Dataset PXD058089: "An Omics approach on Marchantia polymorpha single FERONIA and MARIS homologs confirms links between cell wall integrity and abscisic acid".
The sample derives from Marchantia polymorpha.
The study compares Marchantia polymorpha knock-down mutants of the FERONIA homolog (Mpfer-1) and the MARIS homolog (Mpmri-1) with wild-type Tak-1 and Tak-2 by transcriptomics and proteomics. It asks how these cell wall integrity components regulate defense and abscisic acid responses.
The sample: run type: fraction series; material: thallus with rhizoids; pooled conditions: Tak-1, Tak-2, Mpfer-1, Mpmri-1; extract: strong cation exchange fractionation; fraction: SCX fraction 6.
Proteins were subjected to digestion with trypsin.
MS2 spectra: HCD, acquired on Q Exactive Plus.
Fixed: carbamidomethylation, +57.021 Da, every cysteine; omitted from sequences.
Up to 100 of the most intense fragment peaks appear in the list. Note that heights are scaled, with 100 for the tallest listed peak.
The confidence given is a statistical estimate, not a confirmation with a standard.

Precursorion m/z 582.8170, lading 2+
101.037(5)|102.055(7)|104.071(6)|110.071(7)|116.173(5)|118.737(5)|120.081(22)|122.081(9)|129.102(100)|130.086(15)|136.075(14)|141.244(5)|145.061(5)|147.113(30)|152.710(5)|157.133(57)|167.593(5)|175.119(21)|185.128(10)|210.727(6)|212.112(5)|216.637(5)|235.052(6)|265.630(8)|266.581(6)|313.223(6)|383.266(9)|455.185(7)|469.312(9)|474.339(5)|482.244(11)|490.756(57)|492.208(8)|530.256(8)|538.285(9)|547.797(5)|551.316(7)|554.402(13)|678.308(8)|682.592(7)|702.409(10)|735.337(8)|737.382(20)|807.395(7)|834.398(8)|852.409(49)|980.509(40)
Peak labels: {"147.113": "y1 +K", "551.316": "y5", "737.382": "y7 +GE", "852.409": "y8 +D", "980.509": "y9 +K", "490.756": "y9++", "185.128": "b2 +AI", "313.223": "b3 +K", "129.102": "y1-H2O", "130.086": "y1-NH3", "834.398": "y8-H2O", "482.244": "y9-NH3++", "157.133": "a2", "102.055": "immonium E", "120.081": "immonium F"}
Peptide candidates:
  AIKDGEFSAVK (0.99)
Chemical formula: C52H85N13O17
Calculated mass: 1163.6186 Da
Intensity explained: 65%
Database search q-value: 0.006
Protein match: CRAL-TRIO domain-containing protein (AXG93_725s1190, A0A176WE05)
Location: 166-176
Protein's organism: Marchantia polymorpha
Measured neutral mass: 1163.619 Da